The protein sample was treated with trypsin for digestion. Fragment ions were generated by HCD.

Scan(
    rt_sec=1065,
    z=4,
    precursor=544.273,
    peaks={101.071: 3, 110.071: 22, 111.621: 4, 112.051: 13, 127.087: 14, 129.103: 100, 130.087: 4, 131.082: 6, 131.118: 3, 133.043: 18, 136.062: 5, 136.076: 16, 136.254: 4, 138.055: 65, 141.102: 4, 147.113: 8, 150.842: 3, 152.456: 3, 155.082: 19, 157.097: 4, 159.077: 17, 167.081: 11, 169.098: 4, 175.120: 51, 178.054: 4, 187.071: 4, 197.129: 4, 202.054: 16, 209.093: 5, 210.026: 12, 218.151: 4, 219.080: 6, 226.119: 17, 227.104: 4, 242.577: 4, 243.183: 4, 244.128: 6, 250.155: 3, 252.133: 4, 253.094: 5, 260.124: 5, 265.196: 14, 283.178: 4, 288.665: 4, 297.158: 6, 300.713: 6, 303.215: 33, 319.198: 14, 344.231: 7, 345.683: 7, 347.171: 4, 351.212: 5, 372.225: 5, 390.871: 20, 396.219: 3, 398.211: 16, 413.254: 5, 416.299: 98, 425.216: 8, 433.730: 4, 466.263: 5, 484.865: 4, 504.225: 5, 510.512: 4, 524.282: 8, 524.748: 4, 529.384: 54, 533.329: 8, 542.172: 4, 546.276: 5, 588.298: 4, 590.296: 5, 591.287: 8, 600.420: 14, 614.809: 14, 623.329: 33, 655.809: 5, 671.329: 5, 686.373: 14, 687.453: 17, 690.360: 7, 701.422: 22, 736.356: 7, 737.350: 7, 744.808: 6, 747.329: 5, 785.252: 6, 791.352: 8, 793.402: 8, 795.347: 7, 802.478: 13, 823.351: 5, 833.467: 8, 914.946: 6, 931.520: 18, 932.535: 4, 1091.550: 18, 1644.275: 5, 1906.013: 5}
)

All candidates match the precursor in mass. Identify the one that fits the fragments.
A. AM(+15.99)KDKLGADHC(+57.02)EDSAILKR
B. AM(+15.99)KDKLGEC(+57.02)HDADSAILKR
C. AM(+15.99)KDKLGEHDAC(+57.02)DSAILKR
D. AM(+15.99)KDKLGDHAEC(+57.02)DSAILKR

A
Ion matches (b and y): 20 for A, 16 for B, 16 for C and 17 for D.

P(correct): 0.99
Assigned peaks: 416.299 (y3), 529.384 (y4), 175.120 (y1), 303.215 (y2), 110.071 (H immonium), 155.082 (b2-CH4SO), 133.043 (C(cam) immonium), 1091.550 (y9), 931.520 (y8), 687.453 (y6), 600.420 (y5), 614.809 (y10 2+), 265.196 (y4 2+), 802.478 (y7), 344.231 (y6 2+), 736.356 (y13 2+), 219.080 (b2), 300.713 (y5 2+), 546.276 (y9 2+), 823.351 (b15 2+), 372.225 (internal KDK), 466.263 (y8 2+), 590.296 (b5), 283.178 (b3-CH4SO), 347.171 (b3)